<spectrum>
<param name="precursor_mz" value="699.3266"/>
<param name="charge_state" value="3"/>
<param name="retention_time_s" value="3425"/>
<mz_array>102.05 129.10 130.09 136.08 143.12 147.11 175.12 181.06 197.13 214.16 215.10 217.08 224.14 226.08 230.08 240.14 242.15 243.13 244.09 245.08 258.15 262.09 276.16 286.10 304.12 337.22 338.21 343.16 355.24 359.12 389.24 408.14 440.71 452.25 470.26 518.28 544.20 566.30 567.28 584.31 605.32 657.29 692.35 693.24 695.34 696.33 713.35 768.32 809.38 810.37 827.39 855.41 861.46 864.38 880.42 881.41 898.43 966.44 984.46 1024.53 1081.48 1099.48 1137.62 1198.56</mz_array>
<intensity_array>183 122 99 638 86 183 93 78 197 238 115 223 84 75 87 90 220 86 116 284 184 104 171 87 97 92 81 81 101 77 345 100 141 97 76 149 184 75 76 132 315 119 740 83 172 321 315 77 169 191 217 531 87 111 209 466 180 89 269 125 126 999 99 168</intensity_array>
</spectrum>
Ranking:
  QIIDNENAVDEYSSELEK (confident)
Theoretical neutral mass: 2094.9593 Da | Precursor mass error: -0.6 ppm | Share of listed intensity explained: 86% | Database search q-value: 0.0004 | Protein: Fibrinogen beta chain (FGB, A0A6J2DE39) | Residues: 154-171 | Stretches of unproven order: Q1-I2
Peak identities:
1099.48: y9
692.35: y6
136.08: Imm-Y
855.41: y7
881.41: b8-NH3
389.24: y3
696.33: b6-NH3
713.35: b6
605.32: y5
245.08: DE internal
984.46: y8
214.16: a2
217.08: SE internal
242.15: b2
827.39: b7
880.42: b8-H2O
810.37: b7-NH3
258.15: y2-H2O
102.05: Imm-E
147.11: y1
898.43: b8
695.34: b6-H2O
276.16: y2
809.38: b7-H2O
1198.56: y10
518.28: y4
584.31: b5
1081.48: y9-H2O
129.10: y1-H2O
244.09: NE internal
215.10: VD internal
355.24: b3
408.14: DEY internal
130.09: y1-NH3
304.12: SSE internal
452.25: b4-H2O
337.22: b3-H2O
966.44: y8-H2O
230.08: DN internal
286.10: SSE-H2O internal
243.13: EL internal
224.14: b2-H2O
338.21: b3-NH3
343.16: IDN internal
359.12: DNE internal
567.28: b5-NH3
470.26: b4
566.30: b5-H2O
226.08: NE-H2O internal

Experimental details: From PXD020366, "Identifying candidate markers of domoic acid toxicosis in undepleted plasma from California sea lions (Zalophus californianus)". Species: Zalophus californianus. Conditions of this sample: material: plasma, undepleted. The proteins underwent trypsin digestion. Recorded on Orbitrap Fusion Lumos.